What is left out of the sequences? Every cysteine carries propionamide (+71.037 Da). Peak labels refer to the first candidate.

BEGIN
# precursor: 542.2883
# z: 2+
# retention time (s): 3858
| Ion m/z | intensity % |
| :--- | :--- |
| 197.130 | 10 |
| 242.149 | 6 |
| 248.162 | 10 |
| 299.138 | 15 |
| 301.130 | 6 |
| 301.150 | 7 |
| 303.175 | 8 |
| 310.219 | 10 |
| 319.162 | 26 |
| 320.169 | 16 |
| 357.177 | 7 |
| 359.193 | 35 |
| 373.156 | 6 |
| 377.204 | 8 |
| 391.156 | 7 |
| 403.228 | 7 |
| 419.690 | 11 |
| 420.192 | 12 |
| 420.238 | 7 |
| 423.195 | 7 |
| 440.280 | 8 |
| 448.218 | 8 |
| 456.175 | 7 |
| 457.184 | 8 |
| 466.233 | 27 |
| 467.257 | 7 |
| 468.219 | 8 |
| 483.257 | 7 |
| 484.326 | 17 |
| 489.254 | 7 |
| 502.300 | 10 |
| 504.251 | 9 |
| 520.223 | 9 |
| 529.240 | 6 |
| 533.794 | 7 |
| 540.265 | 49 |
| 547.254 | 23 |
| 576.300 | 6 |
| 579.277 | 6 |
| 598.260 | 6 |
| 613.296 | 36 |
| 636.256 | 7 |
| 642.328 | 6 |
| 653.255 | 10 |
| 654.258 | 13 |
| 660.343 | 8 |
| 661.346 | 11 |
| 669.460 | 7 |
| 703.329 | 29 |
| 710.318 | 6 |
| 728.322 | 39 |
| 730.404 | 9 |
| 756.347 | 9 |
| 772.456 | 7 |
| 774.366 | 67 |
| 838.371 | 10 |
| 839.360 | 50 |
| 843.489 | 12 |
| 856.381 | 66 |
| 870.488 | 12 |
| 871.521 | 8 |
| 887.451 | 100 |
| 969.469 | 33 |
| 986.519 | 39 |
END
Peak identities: b2+ (197.13), y2+ (248.16), y3-H2O+ (359.19), y3+ (377.20), internal YYE (456.18), y4+ (540.27), y5+ (703.33), y6-H2O+ (756.35), y6+ (774.37), y7+ (887.45), y8+ (986.52)
Proposed peptide: PVIAYYETK
Probability correct: 99%
Modifications: none
Chemical formula: C52H78N10O15
Calculated monoisotopic mass: 1082.5648 Da
Explained intensity: 35%
Protein: Adenylate kinase isoenzyme 5 (AK5, Q9Y6K8)
Taxon: Homo sapiens
Neutral mass: 1082.562 Da

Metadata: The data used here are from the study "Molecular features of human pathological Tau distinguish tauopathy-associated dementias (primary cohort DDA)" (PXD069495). The sample comes from Homo sapiens. Proteins were subjected to digestion with trypsin. Instrument: timsTOF Pro.